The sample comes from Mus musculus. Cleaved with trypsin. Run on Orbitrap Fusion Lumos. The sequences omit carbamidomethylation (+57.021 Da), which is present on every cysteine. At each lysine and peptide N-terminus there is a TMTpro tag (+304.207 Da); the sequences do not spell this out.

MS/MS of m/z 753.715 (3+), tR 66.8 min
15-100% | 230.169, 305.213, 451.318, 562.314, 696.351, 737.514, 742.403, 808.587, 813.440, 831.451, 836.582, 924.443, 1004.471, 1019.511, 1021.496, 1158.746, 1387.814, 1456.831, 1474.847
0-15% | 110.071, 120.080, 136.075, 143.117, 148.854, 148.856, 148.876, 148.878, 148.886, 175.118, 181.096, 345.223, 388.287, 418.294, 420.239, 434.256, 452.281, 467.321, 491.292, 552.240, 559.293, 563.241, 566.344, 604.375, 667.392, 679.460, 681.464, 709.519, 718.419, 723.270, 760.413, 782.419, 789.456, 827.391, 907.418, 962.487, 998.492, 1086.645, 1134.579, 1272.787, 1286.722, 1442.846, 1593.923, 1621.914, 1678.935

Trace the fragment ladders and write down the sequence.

With m/z 753.715 and charge 3+, the precursor has a neutral mass of 2258.123 Da.

The y series goes from the C-terminus, and its starting value is water plus a proton (19.018):
y1 451.318: +432.300 = K(+304.21)
y2 566.344: +115.026 = D
y3 667.392: +101.048 = T
y4 782.419: +115.027 = D
y6 998.492: +216.073 = a gap, perhaps D + T, or E + S
Whole peptide (MH+) minus the last y ion: 1260.64 = residues left unassigned

b series (read from the N-terminus; start 1.007, a proton):
b1 434.256: +433.249 = E with the terminal +304.21
b2 562.314: +128.058 = Q
b4 760.413: +198.099 = a gap, perhaps P + T
b5 831.451: +71.038 = A
b6 962.487: +131.036 = M
b7 1019.511: +57.024 = G

The complement of y 998.492 lies 242.13 from b 1019.511: a gap, perhaps E + L/I

The steps fix EQ[198.099]AMG[242.13][216.073]DTDK, where a mass stands for residues that they leave open.

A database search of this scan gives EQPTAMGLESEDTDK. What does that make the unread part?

The gap of 198.099 is PT, calculated 198.100.
The gap of 242.13 is LE, calculated 242.127.
The gap of 216.073 is SE, calculated 216.075.
The whole peptide comes to 2258.123 Da, against 2258.123 measured.

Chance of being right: 0.99
Fragment annotation:
y1: 451.318
y2: 566.344
y3: 667.392
y4: 782.419
y6: 998.492
b1: 434.256
b2: 562.314
b4: 760.413
b5: 831.451
b6: 962.487
b7: 1019.511
b4-H2O: 742.403
b5-H2O: 813.440
tag ion: 305.213
Probably mixed in: KVPPQNDSFGAQLPPMHQQQR, charge 4, m/z 753.66; its peaks: y1 175.118, y4 559.293, y5 696.351, y6 827.391, b2 836.582, y7 924.443, y8 1021.496, y9 1134.579, b5 1158.746, b6 1272.787, b7 1387.814, b8 1474.847, b9 1621.914, b10 1678.935